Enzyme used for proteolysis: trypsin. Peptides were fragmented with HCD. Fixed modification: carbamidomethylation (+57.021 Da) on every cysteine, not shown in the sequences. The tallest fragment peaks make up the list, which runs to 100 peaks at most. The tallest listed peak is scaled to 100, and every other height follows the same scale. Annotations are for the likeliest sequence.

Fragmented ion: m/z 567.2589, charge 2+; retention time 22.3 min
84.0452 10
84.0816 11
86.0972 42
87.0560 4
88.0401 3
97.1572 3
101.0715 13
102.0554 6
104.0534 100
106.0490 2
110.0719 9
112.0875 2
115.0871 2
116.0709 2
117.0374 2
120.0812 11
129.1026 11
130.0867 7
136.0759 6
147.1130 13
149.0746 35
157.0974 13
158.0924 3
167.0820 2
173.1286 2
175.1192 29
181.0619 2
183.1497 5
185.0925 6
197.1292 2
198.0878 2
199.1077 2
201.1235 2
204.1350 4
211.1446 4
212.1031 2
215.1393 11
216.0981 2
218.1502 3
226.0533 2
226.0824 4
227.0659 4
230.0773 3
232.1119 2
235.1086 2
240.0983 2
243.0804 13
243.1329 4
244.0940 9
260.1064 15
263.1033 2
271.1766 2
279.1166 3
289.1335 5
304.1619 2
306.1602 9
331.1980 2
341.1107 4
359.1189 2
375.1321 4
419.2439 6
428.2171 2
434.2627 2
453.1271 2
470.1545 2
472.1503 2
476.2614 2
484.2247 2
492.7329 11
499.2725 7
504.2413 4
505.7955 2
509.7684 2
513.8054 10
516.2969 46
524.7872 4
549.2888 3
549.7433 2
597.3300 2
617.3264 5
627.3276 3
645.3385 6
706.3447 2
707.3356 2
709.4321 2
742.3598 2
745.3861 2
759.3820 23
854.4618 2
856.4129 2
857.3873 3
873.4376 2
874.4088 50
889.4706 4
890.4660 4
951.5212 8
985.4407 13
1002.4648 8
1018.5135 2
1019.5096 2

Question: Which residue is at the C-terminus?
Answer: Arginine, R.

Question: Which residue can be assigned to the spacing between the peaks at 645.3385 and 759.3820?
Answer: The spacing of 114.0435 matches asparagine (N), whose residue mass is 114.0429.

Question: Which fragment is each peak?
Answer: 175.1192 y1, 306.1602 y2, 419.2439 y3, 516.2969 y4, 645.3385 y5, 759.3820 y6, 874.4088 y7, 1002.4648 y8, 260.1064 b2, 375.1321 b3, 158.0924 y1-17, 289.1335 y2-17, 499.2725 y4-17, 627.3276 y5-18, 742.3598 y6-17, 857.3873 y7-17, 985.4407 y8-17, 492.7329 y8-18(2+), 243.0804 b2-17, 472.1503 b4-17, 232.1119 a2, 183.1497 int(PL-28), 211.1446 int(PL), 216.0981 int(QD-28), 230.0773 int(DN), 244.0940 int(QD), 341.1107 int(DNE-18), 359.1189 int(DNE), 84.0452 immonium E-18, 86.0972 immonium L/I, 87.0560 immonium N, 88.0401 immonium D, 101.0715 immonium Q, 102.0554 immonium E, 104.0534 immonium M, 112.0875 immonium R-17

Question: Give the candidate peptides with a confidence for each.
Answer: MQDNEPLMR
Match confidence: secure

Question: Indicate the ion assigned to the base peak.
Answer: Peak m/z 104.0534 -> immonium M: the immonium ion of methionine.

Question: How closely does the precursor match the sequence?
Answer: The theoretical m/z is 567.2575, which gives an error of +2.4 ppm.